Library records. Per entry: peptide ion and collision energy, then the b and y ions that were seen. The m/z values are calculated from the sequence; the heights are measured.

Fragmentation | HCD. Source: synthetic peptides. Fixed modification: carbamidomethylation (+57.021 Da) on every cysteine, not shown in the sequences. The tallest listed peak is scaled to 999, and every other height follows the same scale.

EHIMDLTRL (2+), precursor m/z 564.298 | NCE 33
132.102[78] <y1>
267.109[666] <b2>
288.203[44] <y2>
380.193[189] <b3>
389.251[155] <y3>
498.750[44] <b8 2+>
499.776[144] <y8 2+>
502.335[355] <y4>
617.362[266] <y5>
739.344[22] <b6>
748.402[999] <y6>
861.486[855] <y7>

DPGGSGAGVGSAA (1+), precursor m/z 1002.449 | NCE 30
161.092[50] <y2>
305.146[60] <y4>
327.130[80] <b4>
404.214[90] <y5>
414.162[130] <b5>
461.235[100] <y6>
471.183[190] <b6>
542.221[699] <b7>
599.242[759] <b8>
698.310[999] <b9>
755.332[220] <b10>
842.364[180] <b11>
887.422[140] <y12>
913.401[160] <b12>

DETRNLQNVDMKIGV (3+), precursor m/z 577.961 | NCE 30
118.086[458] <y1>
175.108[146] <y2>
245.077[718] <b2>
288.192[52] <y3>
308.638[62] <b5 2+>
365.180[208] <b6 2+>
381.215[42] <y7 2+>
416.287[281] <y4>
429.209[156] <b7 2+>
486.231[458] <b8 2+>
502.226[42] <b4>
535.765[104] <b9 2+>
547.327[395] <y5>
616.269[427] <b5>
662.354[999] <y6>
729.353[500] <b6>
744.404[291] <y13 2+>
761.423[146] <y7>
857.411[468] <b7>
875.466[291] <y8>
971.454[448] <b8>

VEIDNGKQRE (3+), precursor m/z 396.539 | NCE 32
229.118[230] <b2>
304.162[150] <y2>
309.172[140] <y5 2+>
366.193[310] <y6 2+>
423.707[450] <y7 2+>
432.220[519] <y3>
480.249[360] <y8 2+>
544.770[120] <y9 2+>
560.315[170] <y4>
617.337[539] <y5>
731.379[549] <y6>
846.406[999] <y7>

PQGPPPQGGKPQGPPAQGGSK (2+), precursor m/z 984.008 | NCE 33
226.119[190] <b2>
283.140[340] <b3>
348.188[310] <y4>
380.193[210] <b4>
476.246[140] <y5>
477.246[250] <b5>
644.336[210] <y7>
662.344[220] <b14 2+>
702.357[130] <b7>
741.389[529] <y8>
745.889[180] <y16 2+>
746.389[110] <b16 2+>
794.416[549] <y17 2+>
798.410[500] <y9>
842.942[849] <y18 2+>
871.453[919] <y19 2+>
944.495[430] <b10>
1023.522[999] <y11>
1226.628[110] <b13>
1265.660[220] <y14>
1490.771[330] <y16>
1491.770[140] <b16>
1587.824[360] <y17>

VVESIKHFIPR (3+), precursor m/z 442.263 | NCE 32
175.119[110] <y1>
199.144[190] <b2>
272.172[310] <y2>
335.195[340] <y5 2+>
385.256[170] <y3>
399.243[160] <y6 2+>
455.785[70] <y7 2+>
499.301[300] <y8 2+>
532.324[559] <y4>
563.822[589] <y9 2+>
613.356[410] <y10 2+>
669.383[999] <y5>
797.478[300] <y6>
910.562[40] <y7>
997.594[80] <y8>

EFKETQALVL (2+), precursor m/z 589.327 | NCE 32
132.102[480] <y1>
231.170[789] <y2>
277.118[20] <b2>
382.185[90] <b6 2+>
405.213[50] <b3>
417.703[230] <b7 2+>
534.256[90] <b4>
635.304[60] <b5>
763.362[150] <b6>
834.399[999] <b7>
947.483[679] <b8>
1046.552[120] <b9>

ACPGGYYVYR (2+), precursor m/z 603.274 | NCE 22
232.075[380] <b2>
487.740[999] <y8 2+>
567.755[50] <y9 2+>
600.314[20] <y4>
820.399[20] <y6>
877.420[30] <y7>
974.473[689] <y8>